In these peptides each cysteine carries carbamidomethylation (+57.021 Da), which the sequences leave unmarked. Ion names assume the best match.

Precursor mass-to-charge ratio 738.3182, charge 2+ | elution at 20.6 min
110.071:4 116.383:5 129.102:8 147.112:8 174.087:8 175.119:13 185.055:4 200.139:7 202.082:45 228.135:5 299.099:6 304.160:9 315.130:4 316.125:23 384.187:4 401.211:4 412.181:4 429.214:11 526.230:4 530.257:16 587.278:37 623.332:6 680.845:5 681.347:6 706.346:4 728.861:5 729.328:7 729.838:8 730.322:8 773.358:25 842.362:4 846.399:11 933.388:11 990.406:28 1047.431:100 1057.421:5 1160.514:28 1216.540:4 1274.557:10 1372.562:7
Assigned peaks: y9 (1047.431); b2 (202.082); y5 (587.278); y8 (990.406); y10 (1160.514); y6 (773.358); b3 (316.125); y4 (530.257); y1 (175.119); y7 (933.388); y11 (1274.557); y2 (304.160); a2 (174.087); int. NL-CO (200.139); b3-NH3 (299.099); int. NL (228.135); b2-NH3 (185.055); b6-NH3 (526.230); b4-NH3 (412.181)
What it could be:
- NSNLGGCWGPEER (99%)
PTMs: only the fixed ones; Elemental formula: C60H90N20O22S; Precursor mass error: -2.8 ppm; Precursor neutral mass: 1474.622 Da; Residues whose order the peaks leave open: N1-S2, P10-E11

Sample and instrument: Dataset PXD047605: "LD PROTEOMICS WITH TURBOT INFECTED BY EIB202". Sample species: Scophthalmus maximus. Turbot were injected intraperitoneally with PBS, live Edwardsiella piscicida EIB202, or inactivated EIB202 to test how immune stimulation changes the liver lipid droplet proteome. Liver lipid droplets were isolated 48 hours after injection and analysed by label-free quantitative proteomics. The sample: material: liver lipid droplets; time: 48 hours post-injection; treatment: PBS injection (control). Protease used: trypsin. Which instrument and fragmentation? Q Exactive HF and HCD.